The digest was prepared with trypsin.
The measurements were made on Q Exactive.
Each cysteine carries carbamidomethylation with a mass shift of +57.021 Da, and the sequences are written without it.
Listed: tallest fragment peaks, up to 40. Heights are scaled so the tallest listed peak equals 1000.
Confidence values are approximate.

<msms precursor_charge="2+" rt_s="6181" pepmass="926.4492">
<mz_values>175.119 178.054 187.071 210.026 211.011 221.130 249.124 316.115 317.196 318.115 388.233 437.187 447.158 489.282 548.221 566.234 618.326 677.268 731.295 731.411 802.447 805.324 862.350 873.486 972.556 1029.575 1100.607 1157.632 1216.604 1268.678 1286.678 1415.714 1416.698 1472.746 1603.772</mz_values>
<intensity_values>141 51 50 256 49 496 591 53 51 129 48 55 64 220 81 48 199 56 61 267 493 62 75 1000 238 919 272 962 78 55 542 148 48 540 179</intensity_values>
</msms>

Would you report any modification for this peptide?
No, none to report.

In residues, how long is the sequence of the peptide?
Residues: 19.

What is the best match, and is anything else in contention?
#1 TFMGEEGAGVAAIETAAAR, secure, 99%

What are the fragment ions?
873.486 -> y9, 1157.632 -> y13, 1029.575 -> y11, 249.124 -> b2, 1286.678 -> y14, 1472.746 -> y16, 221.130 -> a2, 802.447 -> y8, 1100.607 -> y12, 731.411 -> y7, 972.556 -> y10, 489.282 -> y5, 618.326 -> y6, 1603.772 -> y17, 1415.714 -> y15, 175.119 -> y1, 318.115 -> MGE internal, 548.221 -> b5-H2O, 862.350 -> b9-H2O, 447.158 -> MGEE internal, 805.324 -> b8-H2O, 677.268 -> b6-H2O, 437.187 -> b4, 1268.678 -> y14-H2O, 316.115 -> GEE internal, 317.196 -> y3, 187.071 -> GE internal, 388.233 -> y4, 566.234 -> b5

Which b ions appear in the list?
b2, b4 and b5.